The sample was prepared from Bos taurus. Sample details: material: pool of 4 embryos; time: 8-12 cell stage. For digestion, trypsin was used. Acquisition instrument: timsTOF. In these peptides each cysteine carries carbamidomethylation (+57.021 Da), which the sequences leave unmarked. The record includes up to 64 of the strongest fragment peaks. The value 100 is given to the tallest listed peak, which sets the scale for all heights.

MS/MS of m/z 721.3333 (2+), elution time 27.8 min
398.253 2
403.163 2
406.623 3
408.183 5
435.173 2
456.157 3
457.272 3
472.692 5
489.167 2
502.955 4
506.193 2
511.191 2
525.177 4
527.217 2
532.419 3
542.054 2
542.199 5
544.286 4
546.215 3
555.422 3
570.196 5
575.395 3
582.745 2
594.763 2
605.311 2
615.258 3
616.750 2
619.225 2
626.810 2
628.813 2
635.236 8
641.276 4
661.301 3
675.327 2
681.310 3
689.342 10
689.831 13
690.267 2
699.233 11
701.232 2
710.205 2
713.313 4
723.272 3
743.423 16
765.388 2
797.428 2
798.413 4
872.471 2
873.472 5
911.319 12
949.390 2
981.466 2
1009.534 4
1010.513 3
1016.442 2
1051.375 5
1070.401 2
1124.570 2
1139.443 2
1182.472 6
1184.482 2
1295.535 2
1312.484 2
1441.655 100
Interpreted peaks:
| m/z | ion |
|---|---|
| 743.42 | y7 |
| 872.47 | y8 +E |
| 1009.53 | y9 +H |
| 626.81 | y11 2+ +EN |
| 570.20 | b4 |
| 699.23 | b5 +E |
| 911.32 | b7 +PD |
| 456.16 | b7 2+ |
| 1182.47 | b10 +GTI |
| 1295.54 | b11 +I |
| 635.24 | b5-CH4SO |
| 1051.38 | b9-H2O |
| 582.75 | b10-H2O 2+ |
| 542.20 | a4 |
| 1441.66 | prec |
Plausible peptides:
#1 [Acetyl]-M[Oxidation]ENHEPDGTIIK [99%]
Modifications: acetylation on the N-terminus and oxidation on M1; Chemical formula: C60H96N16O23S; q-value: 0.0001; Residues whose order the peaks leave open: E2-N3, P6-D7, G8-I10